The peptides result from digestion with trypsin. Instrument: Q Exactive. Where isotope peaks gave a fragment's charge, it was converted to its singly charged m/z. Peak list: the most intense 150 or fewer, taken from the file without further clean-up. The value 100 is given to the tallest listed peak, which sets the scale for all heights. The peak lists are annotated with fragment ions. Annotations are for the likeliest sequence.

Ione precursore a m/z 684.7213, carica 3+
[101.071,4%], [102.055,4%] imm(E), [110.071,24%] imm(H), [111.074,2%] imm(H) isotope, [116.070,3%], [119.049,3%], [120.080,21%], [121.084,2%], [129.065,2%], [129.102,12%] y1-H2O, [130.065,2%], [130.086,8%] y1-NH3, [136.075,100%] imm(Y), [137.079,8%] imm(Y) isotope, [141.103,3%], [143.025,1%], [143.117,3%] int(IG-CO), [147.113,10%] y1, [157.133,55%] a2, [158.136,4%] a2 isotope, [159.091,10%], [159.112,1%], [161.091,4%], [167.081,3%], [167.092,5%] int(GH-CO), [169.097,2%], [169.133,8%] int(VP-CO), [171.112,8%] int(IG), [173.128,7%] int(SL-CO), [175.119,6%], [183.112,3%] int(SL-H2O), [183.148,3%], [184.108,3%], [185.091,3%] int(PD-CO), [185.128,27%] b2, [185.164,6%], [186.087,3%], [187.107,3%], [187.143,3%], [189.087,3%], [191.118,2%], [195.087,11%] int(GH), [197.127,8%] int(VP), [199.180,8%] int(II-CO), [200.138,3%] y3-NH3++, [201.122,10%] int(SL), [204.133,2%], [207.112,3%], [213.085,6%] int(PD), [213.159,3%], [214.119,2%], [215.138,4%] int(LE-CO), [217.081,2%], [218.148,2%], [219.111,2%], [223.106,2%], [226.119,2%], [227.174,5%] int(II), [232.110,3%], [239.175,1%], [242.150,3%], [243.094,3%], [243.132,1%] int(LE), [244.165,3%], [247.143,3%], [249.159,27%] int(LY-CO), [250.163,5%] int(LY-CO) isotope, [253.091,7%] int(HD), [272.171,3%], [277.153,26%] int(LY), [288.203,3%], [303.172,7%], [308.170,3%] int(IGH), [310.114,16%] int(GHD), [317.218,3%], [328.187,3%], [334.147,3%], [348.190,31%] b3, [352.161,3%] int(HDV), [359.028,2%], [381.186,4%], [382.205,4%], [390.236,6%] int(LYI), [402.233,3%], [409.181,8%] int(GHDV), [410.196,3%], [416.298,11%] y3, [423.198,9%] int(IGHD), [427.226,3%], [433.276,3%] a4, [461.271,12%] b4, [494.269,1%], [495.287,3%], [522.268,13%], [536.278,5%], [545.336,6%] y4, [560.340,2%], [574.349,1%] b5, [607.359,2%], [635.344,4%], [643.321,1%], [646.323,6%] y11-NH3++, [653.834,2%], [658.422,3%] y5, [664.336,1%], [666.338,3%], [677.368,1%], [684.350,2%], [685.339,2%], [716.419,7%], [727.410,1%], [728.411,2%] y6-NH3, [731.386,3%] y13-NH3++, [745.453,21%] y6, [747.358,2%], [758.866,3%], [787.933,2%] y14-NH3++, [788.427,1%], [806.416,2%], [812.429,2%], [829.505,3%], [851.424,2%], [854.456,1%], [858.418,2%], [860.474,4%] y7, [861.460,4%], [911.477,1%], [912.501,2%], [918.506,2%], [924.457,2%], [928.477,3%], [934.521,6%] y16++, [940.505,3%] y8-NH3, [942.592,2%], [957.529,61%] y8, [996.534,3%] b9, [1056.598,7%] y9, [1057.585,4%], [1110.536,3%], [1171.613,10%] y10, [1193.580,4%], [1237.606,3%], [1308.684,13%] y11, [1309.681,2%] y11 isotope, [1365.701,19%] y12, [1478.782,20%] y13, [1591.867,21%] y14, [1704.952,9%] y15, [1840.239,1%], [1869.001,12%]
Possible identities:
1. ALYIIIGHDVPDSLELRK | 0.85
2. ALYLIIGHDVPDSLELRK | 0.15
The sequence fits with Ile and with Leu.
Calculated mass: 2051.1415 Da | Error: +0.3 ppm | Bonds covered: 15 of 17 | Order taken from the database: A1-L2, L16-R17